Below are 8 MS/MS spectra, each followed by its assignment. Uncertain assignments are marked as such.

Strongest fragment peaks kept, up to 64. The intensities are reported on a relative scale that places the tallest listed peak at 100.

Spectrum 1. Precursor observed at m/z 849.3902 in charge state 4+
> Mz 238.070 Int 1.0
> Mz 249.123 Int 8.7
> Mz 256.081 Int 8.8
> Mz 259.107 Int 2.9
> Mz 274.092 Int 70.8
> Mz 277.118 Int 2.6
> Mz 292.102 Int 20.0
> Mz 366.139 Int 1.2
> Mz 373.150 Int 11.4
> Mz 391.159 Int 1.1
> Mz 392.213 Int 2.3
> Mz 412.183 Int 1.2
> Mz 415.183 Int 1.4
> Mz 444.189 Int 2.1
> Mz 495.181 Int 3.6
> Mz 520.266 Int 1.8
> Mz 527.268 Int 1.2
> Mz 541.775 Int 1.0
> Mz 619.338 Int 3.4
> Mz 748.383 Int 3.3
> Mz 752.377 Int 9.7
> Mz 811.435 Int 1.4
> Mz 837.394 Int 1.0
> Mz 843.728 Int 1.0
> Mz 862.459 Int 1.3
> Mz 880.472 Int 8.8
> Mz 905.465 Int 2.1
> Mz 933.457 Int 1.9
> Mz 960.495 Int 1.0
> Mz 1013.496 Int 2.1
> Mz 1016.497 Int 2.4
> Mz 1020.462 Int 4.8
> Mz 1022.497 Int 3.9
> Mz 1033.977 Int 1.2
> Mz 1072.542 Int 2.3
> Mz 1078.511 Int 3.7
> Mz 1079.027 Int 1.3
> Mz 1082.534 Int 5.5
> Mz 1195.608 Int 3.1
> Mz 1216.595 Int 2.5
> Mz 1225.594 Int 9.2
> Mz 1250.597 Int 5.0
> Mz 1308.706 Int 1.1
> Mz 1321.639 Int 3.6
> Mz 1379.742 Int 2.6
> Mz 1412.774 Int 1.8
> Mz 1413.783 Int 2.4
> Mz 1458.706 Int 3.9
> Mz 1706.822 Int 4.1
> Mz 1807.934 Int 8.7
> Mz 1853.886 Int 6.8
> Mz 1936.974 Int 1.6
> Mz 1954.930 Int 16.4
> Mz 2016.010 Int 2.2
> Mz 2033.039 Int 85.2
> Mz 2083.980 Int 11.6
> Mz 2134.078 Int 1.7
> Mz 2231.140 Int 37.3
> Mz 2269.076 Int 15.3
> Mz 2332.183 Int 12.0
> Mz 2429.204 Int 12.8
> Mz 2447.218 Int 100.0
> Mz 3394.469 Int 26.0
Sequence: unknown

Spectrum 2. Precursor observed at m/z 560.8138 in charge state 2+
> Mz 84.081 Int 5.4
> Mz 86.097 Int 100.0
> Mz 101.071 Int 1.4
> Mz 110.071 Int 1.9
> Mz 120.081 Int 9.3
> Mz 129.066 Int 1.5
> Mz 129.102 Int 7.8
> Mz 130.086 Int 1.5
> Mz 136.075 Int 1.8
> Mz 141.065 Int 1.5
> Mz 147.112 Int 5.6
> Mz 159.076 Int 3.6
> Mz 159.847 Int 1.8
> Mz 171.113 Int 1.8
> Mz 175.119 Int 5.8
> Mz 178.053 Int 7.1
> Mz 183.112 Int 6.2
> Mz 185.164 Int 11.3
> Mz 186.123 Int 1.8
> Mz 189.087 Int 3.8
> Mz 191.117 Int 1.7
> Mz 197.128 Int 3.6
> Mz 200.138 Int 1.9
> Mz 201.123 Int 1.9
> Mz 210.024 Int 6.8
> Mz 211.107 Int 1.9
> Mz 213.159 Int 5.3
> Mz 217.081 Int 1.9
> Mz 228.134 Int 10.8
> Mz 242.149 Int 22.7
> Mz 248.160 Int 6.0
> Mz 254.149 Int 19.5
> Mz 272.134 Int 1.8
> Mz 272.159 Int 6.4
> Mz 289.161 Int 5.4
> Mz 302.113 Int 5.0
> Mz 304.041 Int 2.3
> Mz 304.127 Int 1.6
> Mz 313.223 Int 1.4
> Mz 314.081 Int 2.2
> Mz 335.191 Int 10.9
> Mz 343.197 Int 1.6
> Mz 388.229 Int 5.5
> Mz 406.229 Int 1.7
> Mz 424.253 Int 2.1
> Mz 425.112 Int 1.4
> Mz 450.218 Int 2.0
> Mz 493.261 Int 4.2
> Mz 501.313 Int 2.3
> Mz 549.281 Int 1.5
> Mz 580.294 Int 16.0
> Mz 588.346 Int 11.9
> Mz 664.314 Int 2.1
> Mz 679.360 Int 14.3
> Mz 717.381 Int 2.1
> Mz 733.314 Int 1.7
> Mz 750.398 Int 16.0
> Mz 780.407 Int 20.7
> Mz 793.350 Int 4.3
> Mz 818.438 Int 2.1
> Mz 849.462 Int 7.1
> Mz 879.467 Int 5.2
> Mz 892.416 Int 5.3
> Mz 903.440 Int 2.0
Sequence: [Carbamidomethyl]-TIKTSSGEIK
Confidence: 25%
Alternatives: KGELISTSSAK [20%]
Fragment matches, taking the likeliest candidate: 84.08 = Imm-K-NH3, 86.10 = Imm-L/I, 129.10 = y1-H2O, 130.09 = y1-NH3, 147.11 = y1, 159.08 = b1, 254.15 = b2-H2O, 272.16 = b2, 588.35 = b5, 849.46 = y8

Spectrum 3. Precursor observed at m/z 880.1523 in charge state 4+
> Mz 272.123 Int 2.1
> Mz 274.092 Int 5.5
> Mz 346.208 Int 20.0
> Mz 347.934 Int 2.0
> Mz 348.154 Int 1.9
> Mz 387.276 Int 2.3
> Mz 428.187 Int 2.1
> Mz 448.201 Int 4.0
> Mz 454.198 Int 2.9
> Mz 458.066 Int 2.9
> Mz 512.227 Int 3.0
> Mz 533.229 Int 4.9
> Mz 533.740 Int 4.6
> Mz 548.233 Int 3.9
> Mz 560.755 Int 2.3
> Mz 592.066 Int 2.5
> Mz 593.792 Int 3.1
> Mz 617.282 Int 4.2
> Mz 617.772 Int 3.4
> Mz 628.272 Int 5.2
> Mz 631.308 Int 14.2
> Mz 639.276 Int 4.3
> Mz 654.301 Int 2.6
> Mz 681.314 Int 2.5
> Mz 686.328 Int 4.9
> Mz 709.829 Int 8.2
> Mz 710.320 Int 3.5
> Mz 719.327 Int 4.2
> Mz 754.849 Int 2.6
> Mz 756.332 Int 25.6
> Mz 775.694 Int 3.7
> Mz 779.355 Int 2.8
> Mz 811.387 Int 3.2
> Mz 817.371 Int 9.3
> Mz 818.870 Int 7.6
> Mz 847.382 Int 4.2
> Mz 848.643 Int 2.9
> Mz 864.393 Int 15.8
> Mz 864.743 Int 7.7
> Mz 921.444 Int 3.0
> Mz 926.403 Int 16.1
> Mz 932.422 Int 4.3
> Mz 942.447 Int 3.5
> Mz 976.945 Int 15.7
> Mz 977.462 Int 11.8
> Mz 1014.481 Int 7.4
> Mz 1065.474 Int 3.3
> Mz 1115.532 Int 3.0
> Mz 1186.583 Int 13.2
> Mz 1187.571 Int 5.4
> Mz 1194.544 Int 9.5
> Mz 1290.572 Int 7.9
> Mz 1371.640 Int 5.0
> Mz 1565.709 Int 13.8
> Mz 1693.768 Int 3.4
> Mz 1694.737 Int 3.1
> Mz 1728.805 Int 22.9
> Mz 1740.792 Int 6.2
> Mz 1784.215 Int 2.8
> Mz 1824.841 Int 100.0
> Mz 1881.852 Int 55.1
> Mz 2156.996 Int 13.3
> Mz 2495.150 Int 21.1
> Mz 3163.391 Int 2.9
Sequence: GAP[Oxidation]GDRGEP[Oxidation]GPP[Oxidation]GPAGFAGPP[Oxidation]GADGQP[Oxidation]GAKGEP[Oxidation]GDAGAK
Confidence: 25%
Alternatives: GAP[Oxidation]GDRGEP[Oxidation]GPPGP[Oxidation]AGFAGPP[Oxidation]GADGQP[Oxidation]GAKGEP[Oxidation]GDAGAK [10%]
Fragment matches, taking the likeliest candidate: 346.21 = y4, 454.20 = PP[Oxidation]GAD internal, 512.23 = b11^2, 593.79 = y13^2, 628.27 = P[Oxidation]GDRGE internal, 631.31 = y7, 681.31 = b15^2, 686.33 = y15^2, 709.83 = b16^2, 756.33 = b8, 775.69 = y26^3, 779.36 = y17^2, 817.37 = y9, 818.87 = b18^2, 847.38 = b19^2, 864.39 = y19^2, 864.74 = y29^3, 921.44 = y31^3, 926.40 = b10, 932.42 = y21-H2O^2, 976.95 = y22^2, 1065.47 = b24-NH3^2, 1186.58 = y13, 1290.57 = b14, 1371.64 = y15, 1565.71 = b17, 1693.77 = b19, 1824.84 = y20, 1881.85 = y21, 2157.00 = y24, 2495.15 = y28

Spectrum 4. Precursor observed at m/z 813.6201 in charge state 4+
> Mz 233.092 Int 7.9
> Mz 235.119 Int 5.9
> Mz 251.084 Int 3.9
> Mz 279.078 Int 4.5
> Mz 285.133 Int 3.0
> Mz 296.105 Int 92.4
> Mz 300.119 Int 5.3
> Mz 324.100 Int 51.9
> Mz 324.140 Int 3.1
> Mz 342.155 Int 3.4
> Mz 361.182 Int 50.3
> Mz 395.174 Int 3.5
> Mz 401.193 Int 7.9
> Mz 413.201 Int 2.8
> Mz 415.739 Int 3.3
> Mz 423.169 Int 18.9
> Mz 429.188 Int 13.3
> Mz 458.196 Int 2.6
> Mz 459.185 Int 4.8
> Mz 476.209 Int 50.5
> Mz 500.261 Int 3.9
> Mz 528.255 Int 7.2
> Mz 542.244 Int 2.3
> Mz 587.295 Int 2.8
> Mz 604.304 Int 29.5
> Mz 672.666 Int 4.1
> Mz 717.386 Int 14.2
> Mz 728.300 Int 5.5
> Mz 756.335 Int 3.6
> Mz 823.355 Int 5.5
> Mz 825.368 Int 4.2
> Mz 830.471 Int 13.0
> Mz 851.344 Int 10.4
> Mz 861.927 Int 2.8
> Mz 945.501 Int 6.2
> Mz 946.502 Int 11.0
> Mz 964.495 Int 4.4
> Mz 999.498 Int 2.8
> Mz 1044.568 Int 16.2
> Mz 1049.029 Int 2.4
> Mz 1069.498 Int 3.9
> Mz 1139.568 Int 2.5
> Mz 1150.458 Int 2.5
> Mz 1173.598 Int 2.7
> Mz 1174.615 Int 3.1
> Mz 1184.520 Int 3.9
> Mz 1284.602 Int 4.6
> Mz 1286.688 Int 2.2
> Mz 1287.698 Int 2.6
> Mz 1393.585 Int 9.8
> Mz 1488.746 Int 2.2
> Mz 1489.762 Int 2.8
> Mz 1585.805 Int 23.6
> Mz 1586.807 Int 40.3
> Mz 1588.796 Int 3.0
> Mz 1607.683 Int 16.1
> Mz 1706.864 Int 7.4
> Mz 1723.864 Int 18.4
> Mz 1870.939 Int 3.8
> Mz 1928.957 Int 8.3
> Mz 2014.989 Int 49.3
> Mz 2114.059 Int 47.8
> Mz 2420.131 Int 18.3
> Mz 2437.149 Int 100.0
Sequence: unassigned

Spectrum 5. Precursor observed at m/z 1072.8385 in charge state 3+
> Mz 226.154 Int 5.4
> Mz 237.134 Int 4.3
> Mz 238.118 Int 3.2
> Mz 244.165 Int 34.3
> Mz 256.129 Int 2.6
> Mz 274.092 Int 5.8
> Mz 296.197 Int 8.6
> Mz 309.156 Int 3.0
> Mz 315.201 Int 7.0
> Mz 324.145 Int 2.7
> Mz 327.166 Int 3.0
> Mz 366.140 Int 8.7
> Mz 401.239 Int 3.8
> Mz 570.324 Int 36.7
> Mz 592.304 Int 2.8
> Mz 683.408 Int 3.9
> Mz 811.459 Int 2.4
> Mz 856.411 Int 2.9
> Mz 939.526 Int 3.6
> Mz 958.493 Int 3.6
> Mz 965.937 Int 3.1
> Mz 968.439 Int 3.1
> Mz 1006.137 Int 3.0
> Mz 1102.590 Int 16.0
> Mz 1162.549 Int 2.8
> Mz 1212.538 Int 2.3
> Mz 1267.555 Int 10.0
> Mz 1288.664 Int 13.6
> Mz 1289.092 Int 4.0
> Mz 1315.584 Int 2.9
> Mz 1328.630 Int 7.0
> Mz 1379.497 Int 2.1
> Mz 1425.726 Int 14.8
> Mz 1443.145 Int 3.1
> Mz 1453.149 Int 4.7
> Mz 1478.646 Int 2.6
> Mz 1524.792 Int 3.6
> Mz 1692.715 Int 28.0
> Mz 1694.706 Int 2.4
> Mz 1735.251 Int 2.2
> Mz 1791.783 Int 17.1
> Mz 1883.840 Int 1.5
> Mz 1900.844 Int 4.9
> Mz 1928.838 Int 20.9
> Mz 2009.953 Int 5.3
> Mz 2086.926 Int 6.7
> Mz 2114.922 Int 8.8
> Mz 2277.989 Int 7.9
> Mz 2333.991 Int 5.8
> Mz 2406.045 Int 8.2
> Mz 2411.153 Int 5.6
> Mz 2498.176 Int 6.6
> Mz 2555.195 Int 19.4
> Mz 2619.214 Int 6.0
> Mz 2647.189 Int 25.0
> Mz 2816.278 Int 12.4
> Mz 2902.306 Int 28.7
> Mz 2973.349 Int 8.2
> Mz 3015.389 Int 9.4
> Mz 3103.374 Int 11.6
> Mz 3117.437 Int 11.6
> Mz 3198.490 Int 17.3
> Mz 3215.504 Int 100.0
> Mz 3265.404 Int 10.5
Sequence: VTISC[Carbamidomethyl]TGSSSNIGAGYDVHWYQQLPGTAPK with a sodium ion in place of a proton (+21.982 Da) (unlocalised)
Confidence: 90%
Protein's organism: Homo sapiens
Fragment matches: 226.15 = y2-H2O, 237.13 = VH internal, 238.12 = PGT-H2O internal, 244.17 = y2, 256.13 = PGT internal, 296.20 = b3-H2O, 315.20 = y3, 324.15 = HW internal, 327.17 = PGTA internal, 401.24 = b4, 570.32 = y6, 683.41 = y7, 811.46 = y8, 939.53 = y9, 968.44 = y27^3, 1006.14 = y28^3, 1102.59 = y10, 1162.55 = y21^2, 1267.56 = b23^2, 1288.66 = y11, 1315.58 = b24-NH3^2, 1328.63 = y25^2, 1425.73 = y12, 1443.15 = b27-NH3^2, 1524.79 = y13, 1692.72 = b17, 1791.78 = b18, 1900.84 = a19, 1928.84 = b19, 2009.95 = y18, 2086.93 = a20, 2114.92 = b20, 2277.99 = b21, 2406.05 = b22, 2411.15 = y22, 2498.18 = y23, 2555.20 = y24, 2647.19 = b24, 2816.28 = y26, 2902.31 = b27, 2973.35 = b28, 3117.44 = y29

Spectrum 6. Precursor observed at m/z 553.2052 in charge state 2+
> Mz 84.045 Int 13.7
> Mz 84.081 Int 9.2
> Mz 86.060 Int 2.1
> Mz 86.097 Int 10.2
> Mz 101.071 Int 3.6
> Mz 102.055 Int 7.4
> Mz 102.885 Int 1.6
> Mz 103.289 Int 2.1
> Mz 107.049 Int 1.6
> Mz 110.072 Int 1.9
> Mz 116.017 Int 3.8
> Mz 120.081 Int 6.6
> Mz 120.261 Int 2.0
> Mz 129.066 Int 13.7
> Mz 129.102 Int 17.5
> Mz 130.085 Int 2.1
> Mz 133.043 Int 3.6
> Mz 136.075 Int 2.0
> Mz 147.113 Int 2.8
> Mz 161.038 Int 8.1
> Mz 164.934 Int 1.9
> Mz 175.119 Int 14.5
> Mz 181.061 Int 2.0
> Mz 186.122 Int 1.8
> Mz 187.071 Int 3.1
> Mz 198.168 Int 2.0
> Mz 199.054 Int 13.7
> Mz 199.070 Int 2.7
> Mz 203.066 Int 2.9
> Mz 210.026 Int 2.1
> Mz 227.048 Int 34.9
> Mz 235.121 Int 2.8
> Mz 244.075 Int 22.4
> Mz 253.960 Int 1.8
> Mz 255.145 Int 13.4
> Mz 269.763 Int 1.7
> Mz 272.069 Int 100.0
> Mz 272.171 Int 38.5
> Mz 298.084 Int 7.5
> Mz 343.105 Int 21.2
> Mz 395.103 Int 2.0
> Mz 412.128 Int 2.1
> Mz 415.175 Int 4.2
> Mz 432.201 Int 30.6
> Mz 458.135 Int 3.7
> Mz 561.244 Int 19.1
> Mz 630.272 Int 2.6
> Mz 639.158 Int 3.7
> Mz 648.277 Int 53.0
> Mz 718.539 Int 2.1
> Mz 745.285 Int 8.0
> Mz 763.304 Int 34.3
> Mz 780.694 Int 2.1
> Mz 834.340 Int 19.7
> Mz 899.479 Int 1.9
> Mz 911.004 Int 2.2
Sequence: C[Carbamidomethyl]Q[Ammonia-loss]ADSEC[Carbamidomethyl]PR
Confidence: 90%
Mods: carbamidomethylation on C1, ammonia loss on Q2 and carbamidomethylation on C7; Formula: C41H64N14O18S2; Theoretical neutral mass: 1104.3964 Da; Error: -0.5 ppm; Matched intensity: 70%; Bonds covered: 7 of 8; Protein's organism: Homo sapiens; Residues the ladder does not order: C1-Q2
Fragment matches: 84.05 = Imm-E-H2O, 102.06 = Imm-E, 133.04 = a1, 175.12 = y1, 187.07 = AD internal, 203.07 = DS internal, 244.08 = a2, 255.15 = y2-NH3, 272.07 = b2, 272.17 = y2, 343.11 = b3, 415.18 = y3-NH3, 432.20 = y3, 458.14 = b4, 561.24 = y4, 630.27 = y5-H2O, 648.28 = y5, 745.29 = y6-H2O, 763.30 = y6, 834.34 = y7

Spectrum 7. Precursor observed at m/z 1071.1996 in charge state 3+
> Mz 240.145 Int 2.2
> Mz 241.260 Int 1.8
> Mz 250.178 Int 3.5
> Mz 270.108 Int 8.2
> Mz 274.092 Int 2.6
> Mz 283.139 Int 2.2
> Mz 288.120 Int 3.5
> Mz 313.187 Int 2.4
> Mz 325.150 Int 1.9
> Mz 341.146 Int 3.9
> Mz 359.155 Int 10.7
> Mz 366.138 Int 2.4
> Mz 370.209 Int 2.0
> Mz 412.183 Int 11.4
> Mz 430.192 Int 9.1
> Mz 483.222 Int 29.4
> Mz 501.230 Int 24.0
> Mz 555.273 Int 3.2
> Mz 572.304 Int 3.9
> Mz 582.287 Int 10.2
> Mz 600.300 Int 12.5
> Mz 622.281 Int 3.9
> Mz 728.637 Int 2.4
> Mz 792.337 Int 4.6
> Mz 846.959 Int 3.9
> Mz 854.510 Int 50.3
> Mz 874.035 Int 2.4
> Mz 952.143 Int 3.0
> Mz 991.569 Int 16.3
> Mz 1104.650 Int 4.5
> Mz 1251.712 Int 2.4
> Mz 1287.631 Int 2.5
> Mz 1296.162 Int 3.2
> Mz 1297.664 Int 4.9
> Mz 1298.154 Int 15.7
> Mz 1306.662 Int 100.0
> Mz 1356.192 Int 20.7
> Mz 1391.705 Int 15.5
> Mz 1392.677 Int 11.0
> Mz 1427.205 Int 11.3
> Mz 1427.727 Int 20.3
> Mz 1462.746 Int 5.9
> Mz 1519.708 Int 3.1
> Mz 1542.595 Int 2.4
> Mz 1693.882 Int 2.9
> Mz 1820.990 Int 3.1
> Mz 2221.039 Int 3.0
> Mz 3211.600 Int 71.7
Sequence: GTEAAAVPEVELSDQPENTFLHPIIQIDR with a sodium ion in place of a proton (+21.982 Da); the site is not settled
Confidence: 40%
Fragment matches: 270.11 = b3-H2O, 288.12 = b3, 313.19 = AAAV internal, 341.15 = b4-H2O, 359.16 = b4, 412.18 = b5-H2O, 430.19 = b5, 483.22 = b6-H2O, 501.23 = b6, 572.30 = a7, 582.29 = b7-H2O, 600.30 = b7, 846.96 = y14^2, 854.51 = y7, 991.57 = y8, 1104.65 = y9, 1251.71 = y10, 1297.66 = y22-H2O^2, 1298.15 = y22-NH3^2, 1306.66 = y22^2, 1356.19 = y23^2, 1391.71 = y24^2, 1427.21 = y25^2, 1462.75 = y26^2, 1519.71 = b15, 1820.99 = y15, 2221.04 = b21, 3211.60 = parent

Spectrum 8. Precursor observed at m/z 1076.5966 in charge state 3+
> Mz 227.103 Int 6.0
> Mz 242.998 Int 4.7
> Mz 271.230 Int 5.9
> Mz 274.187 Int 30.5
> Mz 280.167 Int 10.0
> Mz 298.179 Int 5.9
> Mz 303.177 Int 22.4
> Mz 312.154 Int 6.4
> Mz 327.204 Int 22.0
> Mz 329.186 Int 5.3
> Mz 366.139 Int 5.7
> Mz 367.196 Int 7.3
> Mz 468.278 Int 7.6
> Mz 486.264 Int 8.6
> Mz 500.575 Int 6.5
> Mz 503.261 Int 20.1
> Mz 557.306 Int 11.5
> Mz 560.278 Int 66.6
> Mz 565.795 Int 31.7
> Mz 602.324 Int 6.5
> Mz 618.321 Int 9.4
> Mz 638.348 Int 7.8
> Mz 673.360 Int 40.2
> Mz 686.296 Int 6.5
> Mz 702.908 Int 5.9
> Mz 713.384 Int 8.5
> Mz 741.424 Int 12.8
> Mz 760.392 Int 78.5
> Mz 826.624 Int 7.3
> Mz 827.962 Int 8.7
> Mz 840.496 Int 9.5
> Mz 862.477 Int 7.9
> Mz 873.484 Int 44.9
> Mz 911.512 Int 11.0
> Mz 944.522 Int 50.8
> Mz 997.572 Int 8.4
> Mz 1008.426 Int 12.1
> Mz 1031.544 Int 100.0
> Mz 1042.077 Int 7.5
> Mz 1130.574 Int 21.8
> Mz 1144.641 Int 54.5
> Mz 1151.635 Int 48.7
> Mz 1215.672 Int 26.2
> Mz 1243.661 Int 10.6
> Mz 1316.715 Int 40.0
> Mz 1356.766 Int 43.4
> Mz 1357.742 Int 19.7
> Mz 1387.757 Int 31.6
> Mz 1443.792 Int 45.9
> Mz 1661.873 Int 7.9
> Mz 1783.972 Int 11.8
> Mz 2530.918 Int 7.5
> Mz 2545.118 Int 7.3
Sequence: VRSSTSPTTNVLLSPLSVATALSALSLGAEQR with an M+1 precursor
Confidence: 99%
Mods: none; Formula: C138H240N40O48; Theoretical neutral mass: 3225.7569 Da; Matched intensity: 73%; Bonds covered: 17 of 31; Protein's organism: Homo sapiens; Residues the ladder does not order: V1-S6, P7-V11, P15-V18, A29-E30, Q31-R32
Fragment matches: 303.18 = y2, 327.20 = NVL internal, 503.26 = y4, 560.28 = y5, 565.80 = b11^2, 618.32 = b6, 673.36 = y6, 713.38 = b14-H2O^2, 760.39 = y7, 862.48 = b17-NH3^2, 873.48 = y8, 911.51 = b18-H2O^2, 944.52 = y9, 1031.54 = y10, 1042.08 = b21^2, 1130.57 = b11, 1144.64 = y11, 1215.67 = y12, 1243.66 = b12, 1316.72 = y13, 1356.77 = b13, 1387.76 = y14, 1443.79 = b14, 1783.97 = y18

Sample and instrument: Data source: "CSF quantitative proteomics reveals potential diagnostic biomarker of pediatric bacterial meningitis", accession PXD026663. The biological material was derived from Homo sapiens. Peptides were generated by digestion with trypsin. Source instrument: Q Exactive. The software merged each recognised isotope cluster into one peak at charge 1.